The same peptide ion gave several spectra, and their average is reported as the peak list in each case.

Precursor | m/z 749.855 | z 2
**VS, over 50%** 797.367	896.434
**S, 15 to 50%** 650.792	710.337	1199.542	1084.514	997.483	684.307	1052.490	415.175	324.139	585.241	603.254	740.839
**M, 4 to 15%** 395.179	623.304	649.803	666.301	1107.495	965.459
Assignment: AEVDSTVSSEAFTR [99%]
Modified residues: none
Elemental formula: C62H99N17O26
Monoisotopic mass: 1497.6947 Da
Share of listed intensity explained: 75%
Bonds covered: 8 of 13
Stretches of unproven order: A1-E2, E10-R14
Fragment ions: 415.175: b4, 585.241: b6-18, 603.254: b6, 623.304: y5, 649.803: y12^2, 684.307: b7-18, 710.337: y6, 740.839: precursor-18^2, 797.367: y7, 896.434: y8, 997.483: y9, 1084.514: y10, 1199.542: y11

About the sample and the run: The biological source of the sample is Zea mays. Fragmentation | CID.